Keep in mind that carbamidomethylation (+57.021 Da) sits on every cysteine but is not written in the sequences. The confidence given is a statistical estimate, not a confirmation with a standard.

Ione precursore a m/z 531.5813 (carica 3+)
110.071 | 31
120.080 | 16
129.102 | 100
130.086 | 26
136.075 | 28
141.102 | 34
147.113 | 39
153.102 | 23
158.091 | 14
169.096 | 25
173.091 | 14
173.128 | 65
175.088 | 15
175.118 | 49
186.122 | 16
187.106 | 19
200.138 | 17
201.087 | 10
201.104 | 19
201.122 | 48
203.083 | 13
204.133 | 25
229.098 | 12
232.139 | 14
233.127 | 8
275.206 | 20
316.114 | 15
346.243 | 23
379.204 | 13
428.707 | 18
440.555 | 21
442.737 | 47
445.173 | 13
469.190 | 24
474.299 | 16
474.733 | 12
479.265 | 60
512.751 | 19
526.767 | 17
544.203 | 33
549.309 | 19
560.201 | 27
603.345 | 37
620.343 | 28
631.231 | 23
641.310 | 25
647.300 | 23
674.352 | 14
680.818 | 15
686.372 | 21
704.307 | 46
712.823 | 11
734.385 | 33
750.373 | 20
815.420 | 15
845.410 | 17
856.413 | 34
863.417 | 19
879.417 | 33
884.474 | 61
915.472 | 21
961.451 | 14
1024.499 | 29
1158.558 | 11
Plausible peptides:
1. APMAEDVEM(ox)EQAKK (likely)
2. APM(ox)AEDVEMEQAKK (unlikely)
Fragment ions, taking the likeliest candidate:
  129.102 y1-H2O
  704.307 y12-NH3++
  147.113 y1
  603.345 y5
  141.102 a2
  544.203 internal-PMAED
  879.417 y7
  130.086 y1-NH3
  169.096 b2
  647.300 y11++
  346.243 y3
  275.206 y2
  750.373 y6
  474.299 y4
  680.818 y12-CH4SO++
  316.114 internal-AED
  815.420 y7-CH4SO
  961.451 y8-NH3
  712.823 y12++
  1158.558 y10-CH4SO

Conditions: The analysed material came from Mytilus edulis. Conditions of this sample: material: digestive gland mitochondria; extract: phosphoprotein enrichment; treatment: normoxic control. Digestion was done with trypsin. Note that the instrument was Q Exactive.